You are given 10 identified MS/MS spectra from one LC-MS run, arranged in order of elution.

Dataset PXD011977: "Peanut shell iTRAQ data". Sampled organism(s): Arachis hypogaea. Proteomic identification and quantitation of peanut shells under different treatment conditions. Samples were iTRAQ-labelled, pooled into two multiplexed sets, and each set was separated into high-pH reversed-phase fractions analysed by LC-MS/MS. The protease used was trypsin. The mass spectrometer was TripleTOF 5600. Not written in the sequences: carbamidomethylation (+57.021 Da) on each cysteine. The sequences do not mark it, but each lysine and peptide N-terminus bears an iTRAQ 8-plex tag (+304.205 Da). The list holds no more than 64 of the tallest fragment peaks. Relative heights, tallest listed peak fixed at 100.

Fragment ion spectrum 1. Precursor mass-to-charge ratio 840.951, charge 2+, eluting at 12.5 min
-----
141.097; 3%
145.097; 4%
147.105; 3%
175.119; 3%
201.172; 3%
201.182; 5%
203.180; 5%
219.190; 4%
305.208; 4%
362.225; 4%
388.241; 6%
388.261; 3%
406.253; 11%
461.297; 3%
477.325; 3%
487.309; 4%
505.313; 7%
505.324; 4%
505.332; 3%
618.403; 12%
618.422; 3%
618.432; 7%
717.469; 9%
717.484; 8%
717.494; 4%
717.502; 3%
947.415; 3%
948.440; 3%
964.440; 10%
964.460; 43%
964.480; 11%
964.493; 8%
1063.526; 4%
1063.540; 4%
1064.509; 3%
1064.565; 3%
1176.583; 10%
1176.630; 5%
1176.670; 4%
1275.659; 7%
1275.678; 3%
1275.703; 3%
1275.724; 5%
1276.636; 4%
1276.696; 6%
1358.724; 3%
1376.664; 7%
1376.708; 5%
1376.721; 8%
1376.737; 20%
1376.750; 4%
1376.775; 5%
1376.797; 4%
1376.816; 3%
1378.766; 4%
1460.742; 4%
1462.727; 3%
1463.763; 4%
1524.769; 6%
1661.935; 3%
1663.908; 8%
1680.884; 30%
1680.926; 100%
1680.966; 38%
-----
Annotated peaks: 175.119 = y1, 406.253 = b1, 477.325 = a2, 487.309 = b2-H2O, 505.332 = b2, 618.403 = b3, 717.484 = b4, 947.415 = y9-NH3, 964.440 = y9, 1063.526 = y10, 1176.583 = y11, 1275.678 = y12, 1378.766 = b11, 1680.926 = precursor
Suggested sequence: TVIVPAESGYGQR (90%)
Molecular formula: C67[13C]7H121N20[15N]O23; Measured neutral mass: 1679.887 Da

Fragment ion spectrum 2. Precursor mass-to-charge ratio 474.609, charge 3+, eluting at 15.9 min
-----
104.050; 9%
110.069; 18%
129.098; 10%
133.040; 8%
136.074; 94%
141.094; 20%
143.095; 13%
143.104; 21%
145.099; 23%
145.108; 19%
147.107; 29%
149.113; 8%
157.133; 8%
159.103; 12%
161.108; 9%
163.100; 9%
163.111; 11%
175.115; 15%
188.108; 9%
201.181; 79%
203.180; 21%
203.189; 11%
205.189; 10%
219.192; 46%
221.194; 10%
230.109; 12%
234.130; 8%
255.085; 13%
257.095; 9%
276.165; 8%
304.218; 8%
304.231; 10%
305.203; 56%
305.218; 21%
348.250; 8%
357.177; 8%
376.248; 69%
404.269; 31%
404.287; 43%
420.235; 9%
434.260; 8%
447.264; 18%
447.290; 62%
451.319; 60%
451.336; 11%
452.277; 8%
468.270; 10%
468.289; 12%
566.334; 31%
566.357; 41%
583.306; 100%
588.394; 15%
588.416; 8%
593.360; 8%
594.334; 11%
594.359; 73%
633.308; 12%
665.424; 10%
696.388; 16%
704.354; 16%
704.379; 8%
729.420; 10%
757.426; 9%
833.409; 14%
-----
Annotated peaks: 136.074 = immonium Y, 348.250 = a1, 376.248 = b1, 447.290 = b2, 451.319 = y1, 566.334 = y2, 566.357 = a3, 594.359 = b3, 665.424 = y3, 757.426 = b4
Suggested sequence: AAFYVDK (98%)
Molecular formula: C53[13C]14H104N14[15N]2O17; Measured neutral mass: 1420.805 Da

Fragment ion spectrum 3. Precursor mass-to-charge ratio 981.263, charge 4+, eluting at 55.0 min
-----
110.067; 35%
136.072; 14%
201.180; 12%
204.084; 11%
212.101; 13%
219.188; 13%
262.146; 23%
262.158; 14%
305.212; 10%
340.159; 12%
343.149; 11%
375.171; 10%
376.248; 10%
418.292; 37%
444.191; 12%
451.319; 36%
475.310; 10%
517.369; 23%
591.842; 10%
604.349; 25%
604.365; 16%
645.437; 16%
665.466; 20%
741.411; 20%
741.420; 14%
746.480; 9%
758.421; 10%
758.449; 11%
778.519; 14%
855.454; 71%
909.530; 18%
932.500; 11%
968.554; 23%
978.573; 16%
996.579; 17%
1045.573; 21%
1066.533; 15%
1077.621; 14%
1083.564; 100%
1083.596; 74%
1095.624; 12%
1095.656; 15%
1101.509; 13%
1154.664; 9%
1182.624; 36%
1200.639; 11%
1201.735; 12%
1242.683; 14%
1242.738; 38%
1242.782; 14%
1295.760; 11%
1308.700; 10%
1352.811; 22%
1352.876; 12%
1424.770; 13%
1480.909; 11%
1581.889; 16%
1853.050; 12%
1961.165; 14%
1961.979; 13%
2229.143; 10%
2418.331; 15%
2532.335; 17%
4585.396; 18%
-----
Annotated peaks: 305.212 = intact tag, 418.292 = b1, 451.319 = y1, 517.369 = b2, 645.437 = b3, 746.480 = b4, 778.519 = y4, 909.530 = b5, 978.573 = b6-H2O, 996.579 = b6, 1077.621 = b7-H2O, 1095.624 = b7, 1242.683 = b8, 1352.811 = y9, 1581.889 = b11
Suggested sequence: LVQTYSVFPNQMETSDVVVQPYNSLLTLK (90%)
Molecular formula: C164[13C]14H285N41[15N]2O53S; Measured neutral mass: 3921.023 Da

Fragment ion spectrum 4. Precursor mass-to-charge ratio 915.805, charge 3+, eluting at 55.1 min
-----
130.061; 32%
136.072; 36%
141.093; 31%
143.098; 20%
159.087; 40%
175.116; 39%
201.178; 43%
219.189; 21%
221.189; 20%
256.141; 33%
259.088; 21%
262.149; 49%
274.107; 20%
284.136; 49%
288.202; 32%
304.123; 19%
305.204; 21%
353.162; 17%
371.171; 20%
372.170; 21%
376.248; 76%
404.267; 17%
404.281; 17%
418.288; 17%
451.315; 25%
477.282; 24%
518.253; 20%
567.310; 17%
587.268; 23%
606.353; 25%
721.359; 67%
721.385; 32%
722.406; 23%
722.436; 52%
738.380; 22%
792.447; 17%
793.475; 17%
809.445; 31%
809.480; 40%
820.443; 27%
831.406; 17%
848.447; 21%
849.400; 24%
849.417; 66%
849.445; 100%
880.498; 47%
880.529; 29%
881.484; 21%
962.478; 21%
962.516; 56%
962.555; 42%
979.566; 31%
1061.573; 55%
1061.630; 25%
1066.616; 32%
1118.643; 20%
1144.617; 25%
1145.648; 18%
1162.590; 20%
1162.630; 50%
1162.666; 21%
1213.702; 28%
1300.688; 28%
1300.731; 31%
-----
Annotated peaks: 175.116 = y1, 288.202 = y2, 353.162 = int. PWS-H2O, 371.171 = int. PWS, 376.248 = b1, 721.359 = b4, 722.406 = y6, 809.445 = y7, 831.406 = b5-H2O, 849.417 = b5, 880.498 = y8, 962.516 = b6, 979.566 = y9, 1061.573 = b7, 1144.617 = b8-H2O, 1162.630 = b8, 1300.688 = y12
Suggested sequence: ATEDQLVTPWSFSVASGYTLLR (99%)
Molecular formula: C118[13C]7H193N30[15N]O38; Measured neutral mass: 2744.393 Da

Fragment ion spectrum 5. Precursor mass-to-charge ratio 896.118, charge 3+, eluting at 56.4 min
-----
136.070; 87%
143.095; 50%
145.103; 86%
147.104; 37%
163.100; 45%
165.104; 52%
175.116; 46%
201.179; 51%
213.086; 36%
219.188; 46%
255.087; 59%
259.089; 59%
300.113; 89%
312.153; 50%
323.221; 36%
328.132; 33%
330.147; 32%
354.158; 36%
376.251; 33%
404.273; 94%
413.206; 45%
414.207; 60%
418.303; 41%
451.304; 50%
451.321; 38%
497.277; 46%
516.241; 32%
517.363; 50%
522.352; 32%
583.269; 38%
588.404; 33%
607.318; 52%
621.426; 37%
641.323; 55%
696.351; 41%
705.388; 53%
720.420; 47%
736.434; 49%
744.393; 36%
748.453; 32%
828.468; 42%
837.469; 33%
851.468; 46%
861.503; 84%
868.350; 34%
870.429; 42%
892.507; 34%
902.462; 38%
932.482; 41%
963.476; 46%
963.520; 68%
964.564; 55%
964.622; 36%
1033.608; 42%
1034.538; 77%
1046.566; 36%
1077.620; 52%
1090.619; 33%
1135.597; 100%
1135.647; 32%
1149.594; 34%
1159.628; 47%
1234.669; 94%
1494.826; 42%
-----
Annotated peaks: 175.116 = y1, 517.363 = b2, 588.404 = b3, 607.318 = y5, 720.420 = y6, 861.503 = b5, 963.476 = y8, 1034.538 = y9, 1135.597 = y10, 1159.628 = b9-H2O, 1234.669 = y11
Suggested sequence: VIACIGDGSFQVTAQDISTMIR (90%)
Molecular formula: C108[13C]7H192N31[15N]O37S2; Measured neutral mass: 2685.332 Da

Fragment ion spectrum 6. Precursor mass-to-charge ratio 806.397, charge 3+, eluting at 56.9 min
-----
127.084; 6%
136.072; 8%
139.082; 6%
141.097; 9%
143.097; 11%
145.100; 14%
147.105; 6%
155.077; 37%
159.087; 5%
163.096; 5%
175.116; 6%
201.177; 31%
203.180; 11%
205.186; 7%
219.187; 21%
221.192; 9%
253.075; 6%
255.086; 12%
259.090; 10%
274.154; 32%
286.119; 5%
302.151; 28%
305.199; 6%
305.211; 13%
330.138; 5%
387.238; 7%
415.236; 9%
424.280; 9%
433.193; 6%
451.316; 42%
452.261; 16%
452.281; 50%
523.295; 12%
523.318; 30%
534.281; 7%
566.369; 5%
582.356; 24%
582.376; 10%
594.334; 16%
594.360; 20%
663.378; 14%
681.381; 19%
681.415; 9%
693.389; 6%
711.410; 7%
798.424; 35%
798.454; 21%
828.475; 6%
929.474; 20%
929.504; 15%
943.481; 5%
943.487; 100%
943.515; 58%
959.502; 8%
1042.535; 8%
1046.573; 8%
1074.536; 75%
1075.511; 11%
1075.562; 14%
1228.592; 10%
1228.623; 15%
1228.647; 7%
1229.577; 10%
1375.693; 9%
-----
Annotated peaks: 286.119 = int. MPG, 302.151 = int. PGF, 305.211 = intact tag, 415.236 = int. PGFL, 424.280 = a1, 433.193 = int. MPGF, 451.316 = y1, 452.281 = b1, 523.318 = b2, 566.369 = a3, 582.356 = y2, 594.360 = b3, 663.378 = b4-H2O, 681.381 = b4, 693.389 = y3-H2O, 711.410 = y3, 798.424 = y4, 929.474 = y5, 943.481 = b6, 1074.536 = b7, 1228.592 = b9, 1228.647 = y8-H2O, 1375.693 = b10
Suggested sequence: FAASFDMPGFLMSEMK (99%)
Molecular formula: C96[13C]14H169N23[15N]2O29S3; Measured neutral mass: 2416.169 Da

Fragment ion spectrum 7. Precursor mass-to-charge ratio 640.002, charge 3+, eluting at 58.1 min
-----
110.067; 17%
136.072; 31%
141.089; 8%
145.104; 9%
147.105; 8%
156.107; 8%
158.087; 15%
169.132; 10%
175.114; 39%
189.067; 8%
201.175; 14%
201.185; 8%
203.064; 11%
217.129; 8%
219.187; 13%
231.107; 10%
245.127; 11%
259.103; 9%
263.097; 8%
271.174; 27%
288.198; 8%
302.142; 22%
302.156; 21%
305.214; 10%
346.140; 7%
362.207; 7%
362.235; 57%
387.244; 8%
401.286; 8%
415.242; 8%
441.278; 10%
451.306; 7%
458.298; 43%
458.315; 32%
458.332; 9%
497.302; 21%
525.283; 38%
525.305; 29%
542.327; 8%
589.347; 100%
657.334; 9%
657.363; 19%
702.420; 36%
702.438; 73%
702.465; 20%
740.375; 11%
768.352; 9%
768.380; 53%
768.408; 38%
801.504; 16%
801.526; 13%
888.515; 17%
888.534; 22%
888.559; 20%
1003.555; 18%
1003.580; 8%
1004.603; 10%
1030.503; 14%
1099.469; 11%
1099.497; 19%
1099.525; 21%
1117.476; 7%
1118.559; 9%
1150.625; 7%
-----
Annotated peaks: 189.067 = int. MG, 271.174 = y2-NH3, 288.198 = y2, 305.214 = intact tag, 362.235 = b1, 401.286 = y3, 441.278 = y4-NH3, 458.315 = y4, 497.302 = a2, 525.305 = b2, 589.347 = y5, 702.438 = y6, 768.380 = b4, 801.504 = y7, 888.534 = y8, 1003.555 = y9, 1099.497 = b7-H2O, 1150.625 = y10
Suggested sequence: GYDQFDSVLMGLLR (99%)
Molecular formula: C79[13C]7H136N21[15N]O25S; Measured neutral mass: 1916.984 Da

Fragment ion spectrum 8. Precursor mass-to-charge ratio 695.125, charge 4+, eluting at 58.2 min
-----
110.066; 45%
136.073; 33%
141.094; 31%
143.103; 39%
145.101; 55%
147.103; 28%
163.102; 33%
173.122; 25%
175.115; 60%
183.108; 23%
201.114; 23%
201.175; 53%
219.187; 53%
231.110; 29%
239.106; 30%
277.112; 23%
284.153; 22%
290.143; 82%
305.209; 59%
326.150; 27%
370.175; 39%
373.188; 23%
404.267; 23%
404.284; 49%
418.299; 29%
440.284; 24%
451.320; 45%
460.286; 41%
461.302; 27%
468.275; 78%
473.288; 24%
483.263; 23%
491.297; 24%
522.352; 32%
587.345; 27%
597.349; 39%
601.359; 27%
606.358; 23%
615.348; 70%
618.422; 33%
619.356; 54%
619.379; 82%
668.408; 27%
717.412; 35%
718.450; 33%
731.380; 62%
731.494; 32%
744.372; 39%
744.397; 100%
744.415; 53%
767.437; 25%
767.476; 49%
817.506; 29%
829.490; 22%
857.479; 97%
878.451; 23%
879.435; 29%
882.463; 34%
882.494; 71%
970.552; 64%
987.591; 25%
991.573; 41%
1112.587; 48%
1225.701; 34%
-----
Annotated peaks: 290.143 = y2, 404.284 = b1, 601.359 = b3-H2O, 619.379 = b3, 718.450 = b4, 731.380 = y7, 817.506 = b5, 878.451 = y8, 987.591 = b7-H2O
Suggested sequence: VSQVVTSLADPSANIIFGAVVDDR (90%)
Molecular formula: C115[13C]7H201N32[15N]O40; Measured neutral mass: 2776.471 Da

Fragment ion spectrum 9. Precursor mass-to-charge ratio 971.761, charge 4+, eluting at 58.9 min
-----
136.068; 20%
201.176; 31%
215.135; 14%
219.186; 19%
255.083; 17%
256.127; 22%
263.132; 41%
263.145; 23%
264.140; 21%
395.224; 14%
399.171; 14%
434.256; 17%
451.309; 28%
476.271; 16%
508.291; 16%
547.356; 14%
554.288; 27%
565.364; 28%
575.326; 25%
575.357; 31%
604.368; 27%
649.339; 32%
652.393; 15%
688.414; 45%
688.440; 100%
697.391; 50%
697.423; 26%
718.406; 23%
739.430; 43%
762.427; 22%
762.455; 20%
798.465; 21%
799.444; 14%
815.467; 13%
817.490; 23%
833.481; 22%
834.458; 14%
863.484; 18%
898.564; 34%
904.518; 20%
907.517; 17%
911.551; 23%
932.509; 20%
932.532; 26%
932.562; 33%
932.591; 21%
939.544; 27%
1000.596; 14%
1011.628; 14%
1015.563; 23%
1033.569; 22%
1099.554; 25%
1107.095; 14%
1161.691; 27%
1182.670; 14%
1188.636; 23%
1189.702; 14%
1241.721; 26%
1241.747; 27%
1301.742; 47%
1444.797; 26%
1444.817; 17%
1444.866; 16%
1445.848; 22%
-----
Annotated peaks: 476.271 = b2, 547.356 = a3, 554.288 = int. PIIDD, 688.440 = b4, 697.391 = y7, 863.484 = y17²⁺, 898.564 = b6, 1107.095 = y21²⁺, 1161.691 = y11, 1241.721 = b9, 1444.797 = y14
Suggested sequence: GNVLPIIDDIM[Oxidation]AVDWVSPALPADHLLTPPGSAIR (90%)
Molecular formula: C169[13C]7H283N44[15N]O51S; Measured neutral mass: 3883.015 Da

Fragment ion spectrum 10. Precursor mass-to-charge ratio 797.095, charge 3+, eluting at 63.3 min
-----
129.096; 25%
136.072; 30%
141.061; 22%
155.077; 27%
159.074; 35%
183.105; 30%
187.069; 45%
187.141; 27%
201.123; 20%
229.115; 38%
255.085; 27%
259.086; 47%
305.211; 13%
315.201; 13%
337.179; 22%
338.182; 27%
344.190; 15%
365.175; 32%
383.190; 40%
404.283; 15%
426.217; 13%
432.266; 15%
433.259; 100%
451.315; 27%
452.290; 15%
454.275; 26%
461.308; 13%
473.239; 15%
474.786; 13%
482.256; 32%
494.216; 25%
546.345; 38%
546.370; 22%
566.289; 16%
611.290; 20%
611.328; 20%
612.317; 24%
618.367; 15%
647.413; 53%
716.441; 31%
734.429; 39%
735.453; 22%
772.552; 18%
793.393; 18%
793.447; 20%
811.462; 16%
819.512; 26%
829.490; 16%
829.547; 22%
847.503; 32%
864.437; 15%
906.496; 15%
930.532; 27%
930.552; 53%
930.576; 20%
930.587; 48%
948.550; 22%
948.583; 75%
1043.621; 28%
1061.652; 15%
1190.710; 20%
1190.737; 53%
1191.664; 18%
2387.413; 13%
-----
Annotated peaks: 187.069 = y2-H2O, 305.211 = intact tag, 383.190 = int. EPGV, 546.345 = b2, 647.413 = b3, 734.429 = b4, 847.503 = b5, 930.552 = b6-H2O, 948.583 = b6, 1043.621 = b7-H2O, 1061.652 = b7, 1190.710 = b8
Suggested sequence: QITSITIEPGVEVEVTIADA (90%)
Molecular formula: C98[13C]7H177N24[15N]O37; Measured neutral mass: 2388.263 Da